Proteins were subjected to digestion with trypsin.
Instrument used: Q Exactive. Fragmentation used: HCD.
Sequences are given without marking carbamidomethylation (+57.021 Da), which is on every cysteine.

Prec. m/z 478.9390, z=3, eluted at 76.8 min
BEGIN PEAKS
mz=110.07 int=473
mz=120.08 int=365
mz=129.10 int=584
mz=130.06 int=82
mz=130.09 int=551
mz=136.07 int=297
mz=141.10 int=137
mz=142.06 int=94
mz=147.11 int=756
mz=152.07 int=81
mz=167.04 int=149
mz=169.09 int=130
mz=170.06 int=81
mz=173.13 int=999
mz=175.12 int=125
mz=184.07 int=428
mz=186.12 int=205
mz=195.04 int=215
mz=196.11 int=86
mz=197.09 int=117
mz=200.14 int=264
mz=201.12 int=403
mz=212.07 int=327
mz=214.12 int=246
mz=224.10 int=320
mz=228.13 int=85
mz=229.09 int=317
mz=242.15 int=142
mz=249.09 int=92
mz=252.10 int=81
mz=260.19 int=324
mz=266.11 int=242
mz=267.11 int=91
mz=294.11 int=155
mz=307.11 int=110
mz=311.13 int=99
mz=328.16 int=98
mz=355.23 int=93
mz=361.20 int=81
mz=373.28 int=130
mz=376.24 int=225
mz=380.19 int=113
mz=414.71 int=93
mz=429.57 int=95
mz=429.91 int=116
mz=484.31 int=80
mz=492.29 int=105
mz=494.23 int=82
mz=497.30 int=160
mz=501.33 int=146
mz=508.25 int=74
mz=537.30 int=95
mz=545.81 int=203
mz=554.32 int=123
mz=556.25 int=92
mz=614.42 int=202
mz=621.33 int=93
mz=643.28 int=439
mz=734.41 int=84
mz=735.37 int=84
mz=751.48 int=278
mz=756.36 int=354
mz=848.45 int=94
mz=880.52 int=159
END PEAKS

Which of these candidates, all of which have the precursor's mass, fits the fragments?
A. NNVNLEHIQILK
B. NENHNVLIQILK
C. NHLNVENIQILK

A = NNVNLEHIQILK. Matched b and y ions stand at 12 for A, 5 for B and 5 for C.

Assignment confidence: 99%
What each peak is: y1 147.11 | y2 260.19 | y3 373.28 | y4 501.33 | y5 614.42 | y6 751.48 | y6++ 376.24 | y7 880.52 | y8++ 497.30 | y9++ 554.32 | b2 229.09 | b3 328.16 | y1-H2O 129.10 | y1-NH3 130.09 | y4-NH3 484.31 | y9-NH3++ 545.81 | b2-NH3 212.07 | b3-NH3 311.13 | int(IQI) 355.23 | int(LEH) 380.19 | int(HIQI) 492.29 | int(NLEH) 494.23 | int(EHIQ) 508.25 | imm. H 110.07